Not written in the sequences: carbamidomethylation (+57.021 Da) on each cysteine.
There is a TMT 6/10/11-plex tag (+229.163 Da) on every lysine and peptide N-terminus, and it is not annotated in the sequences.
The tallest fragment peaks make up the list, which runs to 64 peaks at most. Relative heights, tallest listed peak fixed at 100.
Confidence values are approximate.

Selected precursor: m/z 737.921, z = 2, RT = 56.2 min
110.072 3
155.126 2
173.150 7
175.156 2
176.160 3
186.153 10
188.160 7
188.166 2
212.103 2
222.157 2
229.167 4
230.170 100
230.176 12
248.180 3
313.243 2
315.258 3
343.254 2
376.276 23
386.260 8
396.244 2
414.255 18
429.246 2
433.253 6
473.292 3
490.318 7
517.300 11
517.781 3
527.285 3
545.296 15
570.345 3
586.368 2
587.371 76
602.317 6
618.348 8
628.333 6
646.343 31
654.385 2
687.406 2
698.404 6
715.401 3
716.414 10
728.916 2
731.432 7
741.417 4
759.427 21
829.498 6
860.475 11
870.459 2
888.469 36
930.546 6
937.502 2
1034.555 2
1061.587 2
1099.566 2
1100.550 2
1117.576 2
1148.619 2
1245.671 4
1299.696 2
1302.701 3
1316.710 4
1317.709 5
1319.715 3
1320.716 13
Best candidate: PSMTLEPNK 99%
Mods: only the fixed ones
Molecular formula: C59[13C]8H113N13[15N]2O19S
Calculated mass: 1473.8267 Da
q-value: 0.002
Protein match: CD276 antigen (CD276, Q5ZPR3)
Taxon: Homo sapiens
Order not shown by the fragments: none
Ion assignments: 376.276 [y1 +K] | 490.318 [y2 +N] | 587.371 [y3 +P] | 716.414 [y4 +E] | 829.498 [y5 +L] | 930.546 [y6 +T] | 1061.587 [y7 +M] | 1148.619 [y8 +S] | 414.255 [b2 +PS] | 545.296 [b3 +M] | 646.343 [b4 +T] | 759.427 [b5 +L] | 888.469 [b6 +E] | 1099.566 [b8 +PN] | 473.292 [y2-NH3] | 570.345 [y3-NH3] | 698.404 [y4-H2O] | 396.244 [b2-H2O] | 527.285 [b3-H2O] | 628.333 [b4-H2O] | 741.417 [b5-H2O] | 870.459 [b6-H2O] | 386.260 [a2] | 517.300 [a3] | 618.348 [a4] | 731.432 [a5] | 860.475 [a6] | 728.916 [prec-H2O^2] | 212.103 [int(PN)] | 230.170 [intact tag]

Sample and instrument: The biological material was derived from Homo sapiens. The peptides come from proteins digested with trypsin. Fragmentation: HCD; instrument: Q Exactive HF.